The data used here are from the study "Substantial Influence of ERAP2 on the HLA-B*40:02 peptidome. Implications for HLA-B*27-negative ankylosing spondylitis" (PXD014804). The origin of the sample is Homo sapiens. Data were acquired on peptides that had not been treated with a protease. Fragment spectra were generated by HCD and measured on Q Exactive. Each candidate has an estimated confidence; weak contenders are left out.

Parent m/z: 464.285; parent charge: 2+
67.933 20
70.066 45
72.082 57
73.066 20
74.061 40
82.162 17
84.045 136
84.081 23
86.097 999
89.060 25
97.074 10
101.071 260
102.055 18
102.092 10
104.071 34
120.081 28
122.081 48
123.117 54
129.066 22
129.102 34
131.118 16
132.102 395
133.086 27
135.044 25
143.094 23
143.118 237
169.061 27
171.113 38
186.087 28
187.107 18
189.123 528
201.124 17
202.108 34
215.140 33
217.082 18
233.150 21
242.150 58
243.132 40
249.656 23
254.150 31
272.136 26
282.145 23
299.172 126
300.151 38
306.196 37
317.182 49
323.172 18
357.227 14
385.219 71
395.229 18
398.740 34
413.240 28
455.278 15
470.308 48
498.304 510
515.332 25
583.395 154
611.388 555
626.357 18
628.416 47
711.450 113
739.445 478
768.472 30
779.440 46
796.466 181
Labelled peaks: [(84.045, "imm(Q-NH3)"), (86.097, "imm(L/I)"), (101.071, "imm(Q)"), (132.102, "y1"), (171.113, "y2-H2O"), (186.087, "int QG"), (189.123, "y2"), (242.150, "int IQ"), (249.656, "b4++"), (272.136, "int RD"), (299.172, "y3-H2O"), (300.151, "y3-NH3"), (306.196, "b5++"), (317.182, "y3"), (357.227, "a3"), (385.219, "b3"), (398.740, "b7++"), (413.240, "y4-NH3"), (455.278, "parent-H2O++"), (470.308, "a4"), (498.304, "b4"), (583.395, "a5"), (611.388, "b5"), (711.450, "a6"), (739.445, "b6"), (768.472, "a7"), (779.440, "b7-NH3"), (796.466, "b7")]
Peptide: LRDLIQGL, probability 0.45; alternatively RDILLQGL, probability 0.40
Different peptides fit this precursor.